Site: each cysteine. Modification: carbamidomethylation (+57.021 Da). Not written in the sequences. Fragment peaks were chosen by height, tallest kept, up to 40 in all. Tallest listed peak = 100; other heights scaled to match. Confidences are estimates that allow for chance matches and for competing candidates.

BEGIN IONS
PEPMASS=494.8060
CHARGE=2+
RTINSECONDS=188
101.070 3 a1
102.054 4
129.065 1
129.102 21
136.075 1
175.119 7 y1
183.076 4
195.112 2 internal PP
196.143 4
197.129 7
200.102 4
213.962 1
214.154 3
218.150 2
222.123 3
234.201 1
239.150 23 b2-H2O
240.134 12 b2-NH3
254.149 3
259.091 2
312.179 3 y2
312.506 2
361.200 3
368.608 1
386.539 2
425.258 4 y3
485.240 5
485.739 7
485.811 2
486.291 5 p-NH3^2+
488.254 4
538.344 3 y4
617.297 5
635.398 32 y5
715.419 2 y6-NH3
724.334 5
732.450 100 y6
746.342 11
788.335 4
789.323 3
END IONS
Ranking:
* QKPPIIHR | 0.99
Theoretical neutral mass: 987.5978 Da
Precursor error: -0.3 ppm
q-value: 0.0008
Residues whose order the peaks leave open: Q1-K2

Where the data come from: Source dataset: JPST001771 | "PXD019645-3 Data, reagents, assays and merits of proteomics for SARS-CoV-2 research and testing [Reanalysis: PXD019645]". The study provides deep proteomes of cell line models used in SARS-CoV-2 research (Calu-3, Caco-2, ACE2-transfected A549, Vero E6) and follows proteome changes upon SARS-CoV-2 infection of Vero E6 cells. It also builds spectral libraries for DIA and PRM assays of viral proteins. Conditions of this sample: material: cells. Protease for the digest: trypsin. Measured on Orbitrap Fusion Lumos.